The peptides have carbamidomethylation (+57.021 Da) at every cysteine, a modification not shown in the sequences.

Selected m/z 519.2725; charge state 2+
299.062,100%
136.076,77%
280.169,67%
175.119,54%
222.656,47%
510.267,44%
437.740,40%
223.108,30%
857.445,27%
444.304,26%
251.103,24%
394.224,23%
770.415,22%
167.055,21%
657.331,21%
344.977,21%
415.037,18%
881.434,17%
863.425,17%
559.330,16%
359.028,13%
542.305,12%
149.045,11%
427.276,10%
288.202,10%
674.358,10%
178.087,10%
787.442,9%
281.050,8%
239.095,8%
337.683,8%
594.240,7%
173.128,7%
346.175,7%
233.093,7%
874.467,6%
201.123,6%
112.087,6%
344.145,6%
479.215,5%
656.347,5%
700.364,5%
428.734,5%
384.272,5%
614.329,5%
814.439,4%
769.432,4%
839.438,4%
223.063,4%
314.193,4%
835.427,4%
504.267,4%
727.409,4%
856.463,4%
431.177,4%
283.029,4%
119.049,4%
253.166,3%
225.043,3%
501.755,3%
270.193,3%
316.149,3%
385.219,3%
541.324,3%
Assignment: YSLDDIRR (0.99)
Modified residues: none | Chemical formula: C44H72N14O15 | Monoisotopic mass: 1036.5302 Da | Explained intensity: 65% | Backbone bonds with an ion: 6 of 7 | Source protein: DNA replication licensing factor MCM6 (MCM6, Q14566) | Observed mass: 1036.530 Da | Order not fixed by the main ion series: I6-R7
Annotated peaks: Imm-R-NH3 = 112.087, Imm-Y = 136.076, int(SL-CO) = 173.128, y1 = 175.119, int(SL) = 201.123, a2 = 223.108, b2-H2O = 233.093, b2 = 251.103, int(IR) = 270.193, y4²⁺ = 280.169, y2-NH3 = 314.193, int(SLD) = 316.149, y5²⁺ = 337.683, int(LDD) = 344.145, b3-H2O = 346.175, y6-H2O²⁺ = 385.219, y6²⁺ = 394.224, y3-NH3 = 427.276, y7-H2O²⁺ = 428.734, int(SLDD) = 431.177, y7²⁺ = 437.740, y3 = 444.304, b4 = 479.215, parent-H2O²⁺ = 510.267, y4-H2O = 541.324, y4-NH3 = 542.305, y4 = 559.330, b5 = 594.240, y5-H2O = 656.347, y5-NH3 = 657.331, y5 = 674.358, y6-H2O = 769.432, y6-NH3 = 770.415, y6 = 787.442, a7 = 835.427, y7-H2O = 856.463, y7-NH3 = 857.445, b7 = 863.425, y7 = 874.467

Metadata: The analysed material came from Homo sapiens. Which fragmentation method? HCD.